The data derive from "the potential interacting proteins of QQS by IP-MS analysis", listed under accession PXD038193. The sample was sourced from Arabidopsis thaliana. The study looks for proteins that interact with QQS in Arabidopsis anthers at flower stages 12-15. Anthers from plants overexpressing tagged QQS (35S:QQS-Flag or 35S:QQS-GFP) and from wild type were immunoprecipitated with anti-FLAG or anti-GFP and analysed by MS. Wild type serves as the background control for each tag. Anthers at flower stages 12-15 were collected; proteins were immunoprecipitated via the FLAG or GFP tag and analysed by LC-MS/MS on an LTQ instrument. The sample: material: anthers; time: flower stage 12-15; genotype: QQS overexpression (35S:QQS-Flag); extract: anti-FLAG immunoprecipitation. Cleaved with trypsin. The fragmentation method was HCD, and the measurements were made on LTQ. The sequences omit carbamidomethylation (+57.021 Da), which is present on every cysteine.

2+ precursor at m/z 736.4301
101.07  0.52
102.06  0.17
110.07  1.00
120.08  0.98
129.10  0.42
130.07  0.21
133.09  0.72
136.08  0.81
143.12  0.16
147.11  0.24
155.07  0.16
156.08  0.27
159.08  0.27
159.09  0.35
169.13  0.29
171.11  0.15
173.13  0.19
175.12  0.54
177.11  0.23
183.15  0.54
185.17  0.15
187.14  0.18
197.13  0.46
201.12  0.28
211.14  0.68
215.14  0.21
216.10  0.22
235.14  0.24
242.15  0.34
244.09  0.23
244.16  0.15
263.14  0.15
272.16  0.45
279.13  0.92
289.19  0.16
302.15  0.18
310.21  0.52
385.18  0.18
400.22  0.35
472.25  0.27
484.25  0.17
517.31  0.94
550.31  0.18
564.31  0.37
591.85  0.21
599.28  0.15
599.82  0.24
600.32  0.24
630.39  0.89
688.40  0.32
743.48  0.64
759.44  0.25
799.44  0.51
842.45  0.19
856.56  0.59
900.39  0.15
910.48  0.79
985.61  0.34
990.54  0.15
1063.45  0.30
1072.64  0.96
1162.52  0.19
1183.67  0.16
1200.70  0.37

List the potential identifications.
#1 TGIQSELILGTIAR	very high, 99%

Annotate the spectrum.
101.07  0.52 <imm(Q)>
102.06  0.17 <imm(E)>
110.07  1.00 <unassigned>
120.08  0.98 <unassigned>
129.10  0.42 <unassigned>
130.07  0.21 <unassigned>
133.09  0.72 <unassigned>
136.08  0.81 <unassigned>
143.12  0.16 <unassigned>
147.11  0.24 <unassigned>
155.07  0.16 <unassigned>
156.08  0.27 <unassigned>
159.08  0.27 <b2>
159.09  0.35 <unassigned>
169.13  0.29 <unassigned>
171.11  0.15 <unassigned>
173.13  0.19 <unassigned>
175.12  0.54 <y1>
177.11  0.23 <unassigned>
183.15  0.54 <unassigned>
185.17  0.15 <unassigned>
187.14  0.18 <unassigned>
197.13  0.46 <unassigned>
201.12  0.28 <unassigned>
211.14  0.68 <unassigned>
215.14  0.21 <unassigned>
216.10  0.22 <unassigned>
235.14  0.24 <unassigned>
242.15  0.34 <unassigned>
244.09  0.23 <unassigned>
244.16  0.15 <a3>
263.14  0.15 <unassigned>
272.16  0.45 <b3>
279.13  0.92 <unassigned>
289.19  0.16 <unassigned>
302.15  0.18 <unassigned>
310.21  0.52 <unassigned>
385.18  0.18 <unassigned>
400.22  0.35 <b4>
472.25  0.27 <unassigned>
484.25  0.17 <unassigned>
517.31  0.94 <y5>
550.31  0.18 <unassigned>
564.31  0.37 <unassigned>
591.85  0.21 <y11-H2O^2>
599.28  0.15 <unassigned>
599.82  0.24 <unassigned>
600.32  0.24 <unassigned>
630.39  0.89 <y6>
688.40  0.32 <unassigned>
743.48  0.64 <y7>
759.44  0.25 <unassigned>
799.44  0.51 <unassigned>
842.45  0.19 <unassigned>
856.56  0.59 <y8>
900.39  0.15 <unassigned>
910.48  0.79 <unassigned>
985.61  0.34 <y9>
990.54  0.15 <unassigned>
1063.45  0.30 <unassigned>
1072.64  0.96 <y10>
1162.52  0.19 <unassigned>
1183.67  0.16 <y11-NH3>
1200.70  0.37 <y11>

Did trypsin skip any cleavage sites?
No.

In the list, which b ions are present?
b2, b3 and b4.

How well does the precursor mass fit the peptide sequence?
The m/z should be 736.4276 in theory, so the error is +3.4 ppm.

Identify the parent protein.
Protein arginine N-methyltransferase 2 (At5g65860, Q2V2U9), residues 111 to 124 (other genes whose proteins hold it: 3).